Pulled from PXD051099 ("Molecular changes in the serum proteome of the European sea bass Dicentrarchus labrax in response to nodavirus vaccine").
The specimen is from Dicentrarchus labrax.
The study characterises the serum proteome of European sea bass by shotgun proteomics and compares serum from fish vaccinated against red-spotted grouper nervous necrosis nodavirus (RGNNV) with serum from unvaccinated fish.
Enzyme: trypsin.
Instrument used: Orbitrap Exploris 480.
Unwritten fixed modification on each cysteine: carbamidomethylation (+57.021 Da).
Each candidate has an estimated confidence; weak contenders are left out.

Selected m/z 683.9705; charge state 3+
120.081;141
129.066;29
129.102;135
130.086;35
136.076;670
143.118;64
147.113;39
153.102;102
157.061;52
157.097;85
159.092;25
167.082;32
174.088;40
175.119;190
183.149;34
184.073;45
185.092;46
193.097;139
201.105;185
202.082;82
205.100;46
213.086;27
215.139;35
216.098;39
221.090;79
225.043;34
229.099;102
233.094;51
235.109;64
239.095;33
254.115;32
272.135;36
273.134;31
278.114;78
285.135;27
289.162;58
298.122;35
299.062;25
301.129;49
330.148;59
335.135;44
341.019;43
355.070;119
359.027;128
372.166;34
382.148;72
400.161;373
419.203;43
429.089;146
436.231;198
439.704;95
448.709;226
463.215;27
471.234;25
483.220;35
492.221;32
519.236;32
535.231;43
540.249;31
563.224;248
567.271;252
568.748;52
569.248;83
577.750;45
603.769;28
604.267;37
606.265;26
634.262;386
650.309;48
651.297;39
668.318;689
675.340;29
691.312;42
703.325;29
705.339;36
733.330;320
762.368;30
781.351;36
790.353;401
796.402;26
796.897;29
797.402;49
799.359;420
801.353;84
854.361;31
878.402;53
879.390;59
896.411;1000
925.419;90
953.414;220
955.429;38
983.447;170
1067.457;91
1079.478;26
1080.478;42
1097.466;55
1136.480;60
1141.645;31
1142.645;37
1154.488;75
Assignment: DFHYAVGYNSPMTMFNR
How sure: confident, 99%
Other candidates: none close
Mods: none | Formula: C92H128N24O26S2 | Calculated monoisotopic mass: 2048.8873 Da | Precursor error: +1.2 ppm | Share of listed intensity explained: 82% | Bonds covered: 14 of 16 | Protein match: Heme-binding protein 1 (soul5, A0A8C4H5Q2) | Residues: 189-205 | Organism: Dicentrarchus labrax | Measured neutral mass: 2048.890 Da | Order not fixed by the main ion series: D1-H3
Fragment ions: 175.119 (y1), 289.162 (y2), 436.231 (y3), 567.271 (y4), 668.318 (y5), 799.359 (y6), 896.411 (y7), 448.709 (y7²⁺), 983.447 (y8), 492.221 (y8²⁺), 400.161 (b3), 563.224 (b4), 634.262 (b5), 733.330 (b6), 790.353 (b7), 953.414 (b8), 1067.457 (b9), 1154.488 (b10), 577.750 (b10²⁺), 272.135 (y2-NH3), 419.203 (y3-NH3), 650.309 (y5-H2O), 651.297 (y5-NH3), 781.351 (y6-H2O), 878.402 (y7-H2O), 879.390 (y7-NH3), 439.704 (y7-H2O²⁺), 483.220 (y8-H2O²⁺), 1079.478 (y9-H2O), 382.148 (b3-H2O), 1136.480 (b10-H2O), 568.748 (b10-H2O²⁺), 235.109 (a2), 372.166 (a3), 535.231 (a4), 606.265 (a5), 705.339 (a6), 925.419 (a8), 129.102 (int VG-CO), 157.097 (int VG), 167.082 (int SP-H2O), 174.088 (int NS-CO), 184.073 (int NS-H2O), 185.092 (int SP), 193.097 (int GY-CO), 201.105 (int PM-CO), 202.082 (int NS), 205.100 (int MT-CO), 221.090 (int GY), 229.099 (int PM), 233.094 (int MT), 273.134 (int HY-CO), 278.114 (int YN), 285.135 (int FH), 301.129 (int HY), 330.148 (int PMT), 335.135 (int GYN), 471.234 (int HYAV), 519.236 (int FHYA), 120.081 (imm F), 136.076 (imm Y)